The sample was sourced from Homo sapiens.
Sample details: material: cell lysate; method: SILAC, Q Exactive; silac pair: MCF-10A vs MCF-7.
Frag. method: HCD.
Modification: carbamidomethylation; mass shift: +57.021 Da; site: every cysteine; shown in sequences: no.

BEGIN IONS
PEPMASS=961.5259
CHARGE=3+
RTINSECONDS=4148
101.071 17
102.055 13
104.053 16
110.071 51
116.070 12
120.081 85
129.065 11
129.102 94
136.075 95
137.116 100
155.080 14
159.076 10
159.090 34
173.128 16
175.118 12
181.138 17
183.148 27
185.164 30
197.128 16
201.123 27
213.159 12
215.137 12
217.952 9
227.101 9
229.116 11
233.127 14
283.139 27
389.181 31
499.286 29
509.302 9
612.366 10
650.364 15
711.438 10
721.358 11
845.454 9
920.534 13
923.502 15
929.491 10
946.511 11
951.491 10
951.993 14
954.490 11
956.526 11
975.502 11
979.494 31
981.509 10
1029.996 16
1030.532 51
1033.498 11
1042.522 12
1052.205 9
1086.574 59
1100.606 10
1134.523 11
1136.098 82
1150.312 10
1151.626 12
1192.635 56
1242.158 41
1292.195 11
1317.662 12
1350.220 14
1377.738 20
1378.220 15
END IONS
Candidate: KGDVVIVLTGWRPGSGFTNTMRVVPVP (0.90)
Calculated monoisotopic mass: 2881.5637 Da | Precursor mass error: -2.7 ppm | Intensity explained: 37% | Protein: Pyruvate kinase PKM (PKM, P14618) | Residues: 505-531 | Neutral mass: 2881.556 Da | Order not shown by the fragments: G2-V4, L8-T9, G10-P25
Explained peaks: imm M 104.053, y1 116.070, imm F 120.081, imm W 159.090, y2-H2O 197.128, y2 215.137, b3-H2O 283.139, b5 499.286, b6 612.366, b7 711.438, y18²⁺ 979.494, y20²⁺ 1086.574, y21²⁺ 1136.098, b11-NH3 1151.626, y22²⁺ 1192.635, y23²⁺ 1242.158, y26²⁺ 1377.738